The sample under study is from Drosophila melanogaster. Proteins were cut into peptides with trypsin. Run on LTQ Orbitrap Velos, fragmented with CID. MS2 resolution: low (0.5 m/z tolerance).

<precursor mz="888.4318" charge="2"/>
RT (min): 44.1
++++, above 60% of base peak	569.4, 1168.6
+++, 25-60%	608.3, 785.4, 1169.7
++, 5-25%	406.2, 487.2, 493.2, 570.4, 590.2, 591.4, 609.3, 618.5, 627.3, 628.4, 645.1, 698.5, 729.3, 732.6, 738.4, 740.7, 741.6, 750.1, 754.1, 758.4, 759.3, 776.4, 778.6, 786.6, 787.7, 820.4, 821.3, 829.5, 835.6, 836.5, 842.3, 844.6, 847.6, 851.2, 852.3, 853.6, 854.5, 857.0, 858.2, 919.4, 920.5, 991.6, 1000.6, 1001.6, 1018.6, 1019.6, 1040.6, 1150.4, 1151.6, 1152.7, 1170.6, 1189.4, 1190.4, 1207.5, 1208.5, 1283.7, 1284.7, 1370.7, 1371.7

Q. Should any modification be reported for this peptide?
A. Yes: carbamidomethylation on the N-terminus.

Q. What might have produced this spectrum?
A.
- (+57.02)-YGQSDPANTSEPILAR [fairly high]

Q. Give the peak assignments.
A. 406.2 = b3; 493.2 = b4; 569.4 = y5; 570.4 = y5 13C; 590.2 = b5-H2O; 608.3 = b5; 609.3 = b5 13C; 698.5 = y6; 750.1 = y14^2; 758.4 = b7-H2O; 776.4 = b7; 778.6 = y15^2; 785.4 = y7; 786.6 = y7 13C; 991.6 = b9; 1000.6 = y9; 1001.6 = y9 13C; 1151.6 = y11-NH3; 1152.7 = y11-NH3 13C; 1168.6 = y11; 1169.7 = y11 13C; 1189.4 = b11-H2O; 1207.5 = b11; 1208.5 = b11 13C; 1283.7 = y12; 1284.7 = y12 13C; 1370.7 = y13; 1371.7 = y13 13C

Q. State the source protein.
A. Bent, isoform F (bt, D1YSG0), residues 6733 to 6748.